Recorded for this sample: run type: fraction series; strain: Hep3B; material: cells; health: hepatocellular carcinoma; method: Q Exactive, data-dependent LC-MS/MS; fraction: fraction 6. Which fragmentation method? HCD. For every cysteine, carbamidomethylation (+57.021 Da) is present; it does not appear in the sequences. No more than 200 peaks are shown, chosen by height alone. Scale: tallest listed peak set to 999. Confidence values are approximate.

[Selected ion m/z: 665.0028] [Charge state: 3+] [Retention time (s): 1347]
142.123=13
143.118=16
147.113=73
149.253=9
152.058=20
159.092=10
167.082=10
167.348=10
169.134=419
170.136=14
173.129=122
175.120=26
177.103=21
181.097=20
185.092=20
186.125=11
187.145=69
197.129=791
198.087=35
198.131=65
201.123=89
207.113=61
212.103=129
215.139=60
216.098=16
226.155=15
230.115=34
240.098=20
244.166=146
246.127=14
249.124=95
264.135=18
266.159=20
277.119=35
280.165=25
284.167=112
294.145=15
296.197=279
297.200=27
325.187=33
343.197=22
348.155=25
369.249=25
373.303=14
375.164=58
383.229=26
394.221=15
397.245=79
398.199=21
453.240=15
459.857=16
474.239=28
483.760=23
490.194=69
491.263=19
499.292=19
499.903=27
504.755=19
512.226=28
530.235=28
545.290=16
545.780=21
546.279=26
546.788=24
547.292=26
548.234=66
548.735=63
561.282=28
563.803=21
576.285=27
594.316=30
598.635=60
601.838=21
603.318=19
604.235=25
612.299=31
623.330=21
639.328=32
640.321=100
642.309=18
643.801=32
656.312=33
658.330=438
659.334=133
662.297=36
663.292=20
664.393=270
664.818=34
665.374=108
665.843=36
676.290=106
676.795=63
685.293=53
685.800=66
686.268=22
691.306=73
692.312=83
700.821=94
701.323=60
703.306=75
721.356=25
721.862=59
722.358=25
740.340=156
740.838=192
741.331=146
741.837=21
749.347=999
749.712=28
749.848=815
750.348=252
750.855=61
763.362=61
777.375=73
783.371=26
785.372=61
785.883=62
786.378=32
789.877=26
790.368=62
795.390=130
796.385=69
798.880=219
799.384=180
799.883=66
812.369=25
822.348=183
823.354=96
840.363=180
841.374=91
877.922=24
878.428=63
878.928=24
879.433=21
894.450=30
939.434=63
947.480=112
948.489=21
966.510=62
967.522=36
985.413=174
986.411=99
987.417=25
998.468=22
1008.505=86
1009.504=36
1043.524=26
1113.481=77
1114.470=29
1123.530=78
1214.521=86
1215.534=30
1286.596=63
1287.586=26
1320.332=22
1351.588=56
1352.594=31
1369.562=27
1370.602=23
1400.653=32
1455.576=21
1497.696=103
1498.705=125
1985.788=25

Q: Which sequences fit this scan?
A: LSPVVPNYDNVHPNYHK
Estimated confidence: 0.99
Runners-up: nothing close

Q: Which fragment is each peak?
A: y(1) +K (147.113); y(2) +H (284.167); y(4) +NY (561.282); y(5) +P (658.330); y(6) +H (795.390); y(6)++ (398.199); y(7) +V (894.450); y(8) +N (1008.505); y(8)++ (504.755); y(9) +D (1123.530); y(10) +Y (1286.596); y(10)++ (643.801); y(11) +N (1400.653); y(11)++ (700.821); y(12) +P (1497.696); y(12)++ (749.347); y(13)++ +V (798.880); b(2) +LS (201.123); b(4) +PV (397.245); y(2)-H2O (266.159); y(11)-NH3++ (692.312); y(12)-H2O++ (740.340); y(12)-NH3++ (740.838); y(13)-H2O++ (789.877); y(13)-NH3++ (790.368); b(3)-H2O (280.165); a(2) (173.129); a(4) (369.249); int(PVV) (296.197); int(PNY) (375.164); int(SPVV) (383.229); int(PNYD) (490.194); int(HPNY) (512.226); int(PNYDN) (604.235); int(PNYDNV) (703.306); int(PVV) isotope (297.200); y(5) isotope (659.334); y(11)++ isotope (701.323); y(12)++ isotope (749.848); y(12)++ 2nd isotope (750.348); y(12)++ 3rd isotope (750.855); y(13)++ isotope (799.384); y(13)++ 2nd isotope (799.883); y(8) isotope (1009.504); y(12) isotope (1498.705)

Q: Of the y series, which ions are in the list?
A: y1, y2, y4, y5, y6, y7, y8, y9, y10, y11, y12 and y13.

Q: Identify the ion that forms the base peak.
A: Peak m/z 749.347 -> y(12)++: the last 12 residues (PNYDNVHPNYHK), charge 2+.